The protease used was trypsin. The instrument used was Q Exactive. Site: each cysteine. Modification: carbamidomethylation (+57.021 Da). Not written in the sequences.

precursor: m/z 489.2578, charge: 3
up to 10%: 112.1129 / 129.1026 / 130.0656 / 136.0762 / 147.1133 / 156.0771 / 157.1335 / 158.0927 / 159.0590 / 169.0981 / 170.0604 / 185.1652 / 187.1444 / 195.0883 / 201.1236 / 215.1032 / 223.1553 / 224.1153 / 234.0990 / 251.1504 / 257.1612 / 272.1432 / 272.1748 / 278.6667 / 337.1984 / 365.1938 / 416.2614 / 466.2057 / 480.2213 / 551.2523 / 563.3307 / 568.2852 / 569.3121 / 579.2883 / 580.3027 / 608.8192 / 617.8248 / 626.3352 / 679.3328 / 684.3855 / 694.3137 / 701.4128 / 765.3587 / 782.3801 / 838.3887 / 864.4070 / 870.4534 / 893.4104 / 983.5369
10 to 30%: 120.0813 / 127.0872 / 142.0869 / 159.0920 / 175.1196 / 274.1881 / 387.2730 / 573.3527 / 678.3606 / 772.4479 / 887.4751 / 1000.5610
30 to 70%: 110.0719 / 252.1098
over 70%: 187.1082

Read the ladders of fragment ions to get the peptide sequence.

The uncharged mass of the precursor at m/z 489.2578 (3+) is 1464.752 Da.

In the y series, reading runs from the C-terminus and begins at water plus a proton (19.018):
y1 175.1196: +156.1018 = R
y2 274.1881: +99.0685 = V
y3 387.2730: +113.0849 = L/I
y4 573.3527: +186.0797 = W
y5 701.4128: +128.0601 = Q
y6 772.4479: +71.0351 = A
y7 887.4751: +115.0272 = D
y8 1000.5610: +113.0859 = L/I
The last y ion falls 465.20 short of MH+, which corresponds to a gap (residues unknown)

b series (read from the N-terminus; start 1.007, a proton):
b2 215.1032: +214.0959 = perhaps D + V (order unknown)
b(n) 466.2057: +251.1025 = perhaps H + N (order unknown)
b(n) 579.2883: +113.0826 = L/I
b(n) 694.3137: +115.0254 = D
b(n) 765.3587: +71.0450 = A
b(n) 893.4104: +128.0517 = Q

Reading, N- to C-terminus: (214.0959 Da)(251.1025 Da)LDAQWLVR (unresolved stretches are given as masses). L stands for leucine or isoleucine, which have the same mass.

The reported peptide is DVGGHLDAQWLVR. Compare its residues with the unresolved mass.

DV weighs 214.095, for the gap of 214.0959.
GGH weighs 251.102, for the gap of 251.1025.
Calculated mass 1464.747 Da; observed 1464.752 Da.

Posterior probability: 0.99
Peak assignments: 187.11 a2, 252.11 GGH internal, 110.07 imm H, 887.48 y7, 573.35 y4, 1000.56 y8, 175.12 y1, 159.09 imm W, 387.27 y3, 772.45 y6, 274.19 y2, 569.31 y9 2+, 626.34 y11 2+, 215.10 b2, 365.19 GGHL internal, 870.45 y7-NH3, 694.31 b7, 701.41 y5, 251.15 HL internal, 684.39 y5-NH3, 765.36 b8, 257.16 y2-NH3, 466.21 b5, 278.67 y4-NH3 2+, 579.29 b6, 617.82 y11-NH3 2+, 195.09 GH internal, 893.41 b9, 223.16 HL-CO internal, 158.09 y1-NH3, 983.54 y8-NH3